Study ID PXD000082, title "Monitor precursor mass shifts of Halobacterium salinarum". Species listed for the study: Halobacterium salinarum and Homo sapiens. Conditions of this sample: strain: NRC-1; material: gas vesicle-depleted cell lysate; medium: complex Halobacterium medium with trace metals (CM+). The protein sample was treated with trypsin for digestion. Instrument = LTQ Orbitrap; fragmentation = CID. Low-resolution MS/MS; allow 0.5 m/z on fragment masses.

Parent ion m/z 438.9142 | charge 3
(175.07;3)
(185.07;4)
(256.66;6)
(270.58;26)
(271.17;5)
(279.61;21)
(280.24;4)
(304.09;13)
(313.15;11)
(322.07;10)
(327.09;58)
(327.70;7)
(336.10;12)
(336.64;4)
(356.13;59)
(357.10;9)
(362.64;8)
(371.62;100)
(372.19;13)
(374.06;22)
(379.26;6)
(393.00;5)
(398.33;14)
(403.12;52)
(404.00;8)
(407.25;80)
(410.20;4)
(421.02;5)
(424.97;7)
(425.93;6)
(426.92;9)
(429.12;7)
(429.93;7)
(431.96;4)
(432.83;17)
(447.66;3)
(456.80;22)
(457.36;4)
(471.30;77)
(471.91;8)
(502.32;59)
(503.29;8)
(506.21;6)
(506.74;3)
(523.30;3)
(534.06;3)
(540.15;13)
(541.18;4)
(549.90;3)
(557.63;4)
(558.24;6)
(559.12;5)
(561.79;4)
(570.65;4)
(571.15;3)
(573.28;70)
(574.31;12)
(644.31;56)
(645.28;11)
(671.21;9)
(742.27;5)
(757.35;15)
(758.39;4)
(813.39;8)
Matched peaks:
371.62,b(7)^2+
407.25,b(8)^2+
471.30,y(9)^2+
573.28,y(5)
356.13,b(3)-H2O
502.32,y(4)
327.09,b(6)-H2O^2+
644.31,y(6)
403.12,y(3)
374.06,b(3)
456.80,b(9)^2+
279.61,b(5)^2+
432.83,precursor-H2O^3+
757.35,y(7)
398.33,b(8)-H2O^2+
540.15,b(5)-H2O or y(10)^2+
304.09,y(2)
336.10,b(6)^2+
574.31,y(5) iso1
645.28,y(6) iso1
671.21,b(6)
357.10,b(3)-H2O iso1
503.29,y(4) iso1
813.39,b(8)
404.00,y(3) iso1
558.24,b(5)
506.21,b(10)^2+
379.26,y(7)^2+
742.27,b(7)
758.39,y(7) iso1
175.07,y(1)
Peptide matches:
  HVHPSIAAVVER - 99%
Calculated monoisotopic mass: 1313.7204 Da
Backbone bonds with an ion: 8 of 11